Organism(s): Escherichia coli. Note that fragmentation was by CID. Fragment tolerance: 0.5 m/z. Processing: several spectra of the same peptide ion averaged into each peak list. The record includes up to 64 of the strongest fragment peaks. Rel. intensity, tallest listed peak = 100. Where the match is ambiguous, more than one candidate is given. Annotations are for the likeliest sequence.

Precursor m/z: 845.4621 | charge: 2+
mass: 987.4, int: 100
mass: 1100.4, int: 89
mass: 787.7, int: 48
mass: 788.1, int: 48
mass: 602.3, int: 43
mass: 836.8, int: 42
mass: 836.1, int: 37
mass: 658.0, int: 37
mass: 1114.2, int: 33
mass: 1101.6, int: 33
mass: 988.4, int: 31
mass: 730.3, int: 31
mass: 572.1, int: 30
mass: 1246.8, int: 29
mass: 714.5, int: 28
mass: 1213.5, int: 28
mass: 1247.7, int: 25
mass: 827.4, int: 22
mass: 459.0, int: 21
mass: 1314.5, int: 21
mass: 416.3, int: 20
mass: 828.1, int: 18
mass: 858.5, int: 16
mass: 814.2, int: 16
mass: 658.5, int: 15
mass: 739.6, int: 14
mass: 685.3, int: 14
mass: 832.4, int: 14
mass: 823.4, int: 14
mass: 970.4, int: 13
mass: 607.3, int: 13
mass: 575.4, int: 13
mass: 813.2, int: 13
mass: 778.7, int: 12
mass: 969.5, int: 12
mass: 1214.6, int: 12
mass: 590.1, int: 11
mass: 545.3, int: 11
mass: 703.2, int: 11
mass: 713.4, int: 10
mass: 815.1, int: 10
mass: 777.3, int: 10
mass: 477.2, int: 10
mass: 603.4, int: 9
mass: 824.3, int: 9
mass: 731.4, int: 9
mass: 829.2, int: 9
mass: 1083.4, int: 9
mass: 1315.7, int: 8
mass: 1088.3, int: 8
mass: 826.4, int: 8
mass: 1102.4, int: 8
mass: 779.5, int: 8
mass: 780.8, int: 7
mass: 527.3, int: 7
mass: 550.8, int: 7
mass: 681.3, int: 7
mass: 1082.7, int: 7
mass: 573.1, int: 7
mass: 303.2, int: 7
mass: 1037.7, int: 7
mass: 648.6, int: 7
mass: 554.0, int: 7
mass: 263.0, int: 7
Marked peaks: 987.4 -> y8 | 1100.4 -> y9 | 787.7 -> y13(2+) | 602.3 -> y5 | 836.8 -> p-H2O(2+) | 658.0 -> y11(2+) | 1101.6 -> y9+i | 988.4 -> y8+i | 730.3 -> y6 | 572.1 -> b5-H2O | 714.5 -> y12(2+) | 1213.5 -> y10 | 459.0 -> b4-H2O | 1314.5 -> y11 | 416.3 -> y3 | 858.5 -> y7 | 814.2 -> b7-H2O | 685.3 -> b6-H2O | 832.4 -> b7 | 970.4 -> y8-NH3 | 607.3 -> y10(2+) | 969.5 -> y8-H2O | 1214.6 -> y10+i | 590.1 -> b5 | 545.3 -> y4 | 703.2 -> b6 | 815.1 -> b7-H2O+i | 477.2 -> b4 | 603.4 -> y5+i | 731.4 -> y6+i | 1083.4 -> y9-NH3 | 1315.7 -> y11+i | 1088.3 -> b9 | 527.3 -> y4-H2O | 550.8 -> y9(2+) | 573.1 -> b5-H2O+i | 303.2 -> y2 | 263.0 -> b2
Putative peptide: DFLTLLEQQGELKR - 0.99
Mods: none | Elemental formula: C75H124N20O24 | Cleavages seen: 12 of 13 | Species: Escherichia coli